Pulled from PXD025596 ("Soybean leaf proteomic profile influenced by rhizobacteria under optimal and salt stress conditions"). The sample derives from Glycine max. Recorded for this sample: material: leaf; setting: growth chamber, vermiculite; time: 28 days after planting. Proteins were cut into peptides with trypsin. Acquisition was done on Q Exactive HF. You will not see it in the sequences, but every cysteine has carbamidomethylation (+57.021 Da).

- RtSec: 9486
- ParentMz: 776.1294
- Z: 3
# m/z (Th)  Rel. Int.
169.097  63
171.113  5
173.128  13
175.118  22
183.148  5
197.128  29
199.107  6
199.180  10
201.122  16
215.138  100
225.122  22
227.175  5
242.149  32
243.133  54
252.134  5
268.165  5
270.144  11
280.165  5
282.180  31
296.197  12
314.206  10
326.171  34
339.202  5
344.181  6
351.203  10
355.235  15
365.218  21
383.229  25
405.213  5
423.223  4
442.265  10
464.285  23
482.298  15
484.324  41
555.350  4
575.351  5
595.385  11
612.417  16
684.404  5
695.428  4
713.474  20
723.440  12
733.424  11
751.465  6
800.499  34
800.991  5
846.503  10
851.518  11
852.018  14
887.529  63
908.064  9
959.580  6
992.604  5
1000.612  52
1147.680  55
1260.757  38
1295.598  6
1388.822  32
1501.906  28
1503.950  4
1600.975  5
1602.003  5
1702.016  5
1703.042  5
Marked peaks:
175.118 y1 +R
484.324 y4 +PVL
612.417 y5 +K
800.499 y7 +ST
887.529 y8 +S
1000.612 y9 +L
1147.680 y10 +F
1260.757 y11 +L
1388.822 y12 +Q
1501.906 y13 +L
1600.975 y14 +V
800.991 y14 2+
1702.016 y15 +T
851.518 y15 2+
908.064 y16 2+ +I
243.133 b2 +EL
344.181 b3 +T
225.122 b2-H2O
326.171 b3-H2O
423.223 b4-H2O
215.138 a2
169.097 internal PA
171.113 internal TP-CO
173.128 internal TV-CO
197.128 internal PV
199.107 internal TP
201.122 internal TV
242.149 internal LQ
252.134 internal TPA-H2O
270.144 internal TPA
282.180 internal PAI
296.197 internal ITV-H2O
314.206 internal ITV
355.235 internal LQL
383.229 internal LTPA
442.265 internal TVLQ
482.298 internal PAITV
852.018 y15 2+ isotope
Assignment: ELTPAITVLQLFLSSTKPVLR (very high, 99%)
Molecular formula: C108H184N26O30; Precursor mass error: -0.3 ppm; Intensity explained: 82%; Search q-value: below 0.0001; Residues the ladder does not order: E1-L2, P4-A5, S15-T16, P18-L20